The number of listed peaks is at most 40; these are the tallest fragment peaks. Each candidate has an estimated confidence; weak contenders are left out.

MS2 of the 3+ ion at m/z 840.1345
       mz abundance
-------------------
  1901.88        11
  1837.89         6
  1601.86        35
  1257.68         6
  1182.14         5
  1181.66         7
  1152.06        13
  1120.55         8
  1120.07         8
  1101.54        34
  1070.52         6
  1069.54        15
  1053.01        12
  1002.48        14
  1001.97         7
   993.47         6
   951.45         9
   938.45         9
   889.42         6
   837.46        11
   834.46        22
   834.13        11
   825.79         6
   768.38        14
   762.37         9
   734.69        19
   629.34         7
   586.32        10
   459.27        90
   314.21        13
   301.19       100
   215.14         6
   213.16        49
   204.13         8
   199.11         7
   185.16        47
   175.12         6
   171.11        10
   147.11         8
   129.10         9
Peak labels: 175.12 y1, 459.27 y8 2+, 1257.68 y11, 629.34 y11 2+, 837.46 b8, 1601.86 b15, 834.13 precursor-H2O 3+, 834.46 precursor-NH3 3+
Potential peptides:
- RPGTLSPQPLLTPQDPAALSFRR: 0.60
Precursor neutral mass: 2517.382 Da

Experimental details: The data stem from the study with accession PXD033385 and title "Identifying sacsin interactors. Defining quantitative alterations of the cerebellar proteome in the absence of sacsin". The study covers Homo sapiens and Mus musculus. Conditions of this sample: strain: C57BL/6; material: cerebellum; genotype: Sacs knockout; extract: whole tissue lysate (8 M urea); method: Orbitrap Exploris 480. The proteins underwent trypsin digestion. How were the ions fragmented? By HCD.